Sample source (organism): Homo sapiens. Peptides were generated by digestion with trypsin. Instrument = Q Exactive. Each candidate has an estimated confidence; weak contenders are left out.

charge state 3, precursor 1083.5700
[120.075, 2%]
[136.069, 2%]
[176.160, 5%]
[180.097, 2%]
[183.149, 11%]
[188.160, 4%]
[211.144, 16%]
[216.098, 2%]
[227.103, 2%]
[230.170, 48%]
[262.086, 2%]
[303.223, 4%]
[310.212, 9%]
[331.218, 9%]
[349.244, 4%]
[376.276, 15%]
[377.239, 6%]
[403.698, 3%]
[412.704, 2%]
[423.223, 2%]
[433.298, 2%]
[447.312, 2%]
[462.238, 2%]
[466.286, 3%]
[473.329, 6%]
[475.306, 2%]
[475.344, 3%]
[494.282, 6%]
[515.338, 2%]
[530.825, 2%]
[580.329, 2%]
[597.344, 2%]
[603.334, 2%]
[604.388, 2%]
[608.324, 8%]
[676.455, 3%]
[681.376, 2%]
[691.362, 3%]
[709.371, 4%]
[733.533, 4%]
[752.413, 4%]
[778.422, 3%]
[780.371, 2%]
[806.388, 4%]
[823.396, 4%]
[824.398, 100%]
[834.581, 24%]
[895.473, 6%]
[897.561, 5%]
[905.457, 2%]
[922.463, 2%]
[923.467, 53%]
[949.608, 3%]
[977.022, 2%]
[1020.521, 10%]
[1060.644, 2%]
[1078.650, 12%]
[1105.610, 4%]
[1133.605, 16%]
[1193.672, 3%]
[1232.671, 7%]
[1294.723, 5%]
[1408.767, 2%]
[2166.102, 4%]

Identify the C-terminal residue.
K, lysine.

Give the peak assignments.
{"b5": 824.398, "b6": 923.467, "tag ion": 230.170, "y3": 834.581, "b8": 1133.605, "internal PL": 211.144, "y1": 376.276, "y5": 1078.650, "internal PL-CO": 183.149, "b7": 1020.521, "b1": 331.218, "internal VPL": 310.212, "b3": 608.324, "b9": 1232.671, "a6": 895.473, "b2": 494.282, "y7": 1294.723, "a8": 1105.610, "b4": 709.371, "y2": 733.533, "a1": 303.223, "b5-H2O": 806.388, "y4": 949.608, "y6": 1193.672, "b4-H2O": 691.362, "y9^2+": 778.422, "a2": 466.286, "internal NT": 216.098, "y6^2+": 597.344, "a4": 681.376, "y8": 1408.767, "internal M[+15.9949]N": 262.086, "y4^2+": 475.306, "y5-H2O^2+": 530.825, "a3": 580.329, "b6-H2O": 905.457, "y5-H2O": 1060.644}

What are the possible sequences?
[+229.1629]-TYNTDVPLVLM[+15.9949]NSFNTDEDTK[+229.1629]K[+229.1629]
Confidence: secure

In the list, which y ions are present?
y1, y2, y3, y4, y5, y6, y7, y8 and y9.

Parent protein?
UTP--glucose-1-phosphate uridylyltransferase (UGP2, Q16851), residues 152 to 173.

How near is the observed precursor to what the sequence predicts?
Theory gives m/z 1083.5703; the error is then -0.3 ppm.